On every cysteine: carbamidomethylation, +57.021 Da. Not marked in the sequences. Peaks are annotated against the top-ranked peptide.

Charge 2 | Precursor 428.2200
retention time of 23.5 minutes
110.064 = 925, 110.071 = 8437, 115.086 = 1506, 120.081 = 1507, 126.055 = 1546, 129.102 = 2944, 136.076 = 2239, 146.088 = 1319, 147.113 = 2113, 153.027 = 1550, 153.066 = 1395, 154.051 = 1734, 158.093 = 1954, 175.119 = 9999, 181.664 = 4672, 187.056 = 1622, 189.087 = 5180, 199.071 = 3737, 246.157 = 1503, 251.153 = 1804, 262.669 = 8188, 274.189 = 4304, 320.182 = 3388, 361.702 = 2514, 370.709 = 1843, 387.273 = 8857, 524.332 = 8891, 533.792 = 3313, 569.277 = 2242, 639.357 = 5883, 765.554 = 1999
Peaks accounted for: 175.119: y1 +R, 274.189: y2 +V, 387.273: y3 +I, 524.332: y4 +H, 262.669: y4 2+, 639.357: y5 +D, 320.182: y5 2+, 370.709: y6 2+ +T, 158.093: y1-NH3, 361.702: y6-H2O 2+, 199.071: b2-H2O, 189.087: a2, 251.153: int HI, 110.071: Imm-H
Rank 1: DTDHIVR (prob. 99%)
Elemental formula: C35H58N12O13 | Calculated mass: 854.4246 Da | Precursor error: +1.0 ppm | Explained intensity: 69% | Backbone bonds with an ion: 6 of 6 | From protein: 2'-acyl-2-O-sulfo-trehalose (hydroxy)phthioceranyltransferase PapA1 (papA1, P9WIK9) | Residues: 106-112 | Organism: Mycobacterium tuberculosis

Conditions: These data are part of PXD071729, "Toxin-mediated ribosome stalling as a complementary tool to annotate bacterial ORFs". Sample source (organism): Mycobacterium tuberculosis H37Rv. Proteins were proteolysed with trypsin. Recorded on Orbitrap Eclipse.